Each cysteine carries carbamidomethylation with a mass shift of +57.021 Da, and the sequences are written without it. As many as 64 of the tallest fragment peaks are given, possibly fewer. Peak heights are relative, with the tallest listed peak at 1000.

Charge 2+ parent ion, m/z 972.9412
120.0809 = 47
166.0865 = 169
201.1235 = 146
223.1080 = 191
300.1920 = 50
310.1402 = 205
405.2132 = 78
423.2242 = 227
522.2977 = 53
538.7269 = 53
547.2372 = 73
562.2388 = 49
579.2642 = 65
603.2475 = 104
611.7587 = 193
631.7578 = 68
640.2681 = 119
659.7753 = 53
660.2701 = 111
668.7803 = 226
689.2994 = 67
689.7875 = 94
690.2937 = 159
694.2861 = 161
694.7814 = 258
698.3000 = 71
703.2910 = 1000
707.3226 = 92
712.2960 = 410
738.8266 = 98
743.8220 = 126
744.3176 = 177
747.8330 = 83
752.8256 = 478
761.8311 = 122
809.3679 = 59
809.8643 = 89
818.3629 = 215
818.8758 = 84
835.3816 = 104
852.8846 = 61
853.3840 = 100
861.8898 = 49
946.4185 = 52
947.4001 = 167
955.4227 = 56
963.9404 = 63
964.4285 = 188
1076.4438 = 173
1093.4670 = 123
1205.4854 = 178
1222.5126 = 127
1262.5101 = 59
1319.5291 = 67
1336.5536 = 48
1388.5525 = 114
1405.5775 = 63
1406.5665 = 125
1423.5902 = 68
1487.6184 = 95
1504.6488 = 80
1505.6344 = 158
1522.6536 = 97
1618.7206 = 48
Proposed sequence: QGQHQQQEEEGGSVLSGF
Reliability: secure
Modified residues: none; Monoisotopic mass: 1943.8609 Da; Precursor error: +3.5 ppm; Matched intensity: 80%; Backbone bonds with an ion: 13 of 17; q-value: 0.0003; Cleavage: one end was not made by the enzyme
What each peak is:
166.09 → y1
223.11 → y2
310.14 → y3
423.22 → y4
522.30 → y5
579.26 → b5
707.32 → b6
835.38 → b7
964.43 → b8
1093.47 → b9
547.24 → b9++
1222.51 → b10
611.76 → b10++
640.27 → b11++
1336.55 → b12
668.78 → b12++
1423.59 → b13
712.30 → b13++
1522.65 → b14
761.83 → b14++
861.89 → b16++
405.21 → y4-H2O
562.24 → b5-NH3
690.29 → b6-NH3
946.42 → b8-H2O
947.40 → b8-NH3
1076.44 → b9-NH3
538.73 → b9-NH3++
1205.49 → b10-NH3
603.25 → b10-NH3++
1262.51 → b11-NH3
631.76 → b11-NH3++
1319.53 → b12-NH3
659.78 → b12-H2O++
660.27 → b12-NH3++
1405.58 → b13-H2O
1406.57 → b13-NH3
703.29 → b13-H2O++
1504.65 → b14-H2O
1505.63 → b14-NH3
752.83 → b14-H2O++
1618.72 → b15-NH3
809.37 → b15-H2O++
809.86 → b15-NH3++
852.88 → b16-H2O++
963.94 → p-H2O++
201.12 → internal-LS
300.19 → internal-SVL
120.08 → imm F
853.38 → b16-H2O++ 13C

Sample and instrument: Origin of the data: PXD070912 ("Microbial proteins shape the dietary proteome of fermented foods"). The sample: material: tempeh; extract: SDS lysate, S-Trap tryptic peptides. The protease used was trypsin. Acquired on Orbitrap Exploris 480 with HCD.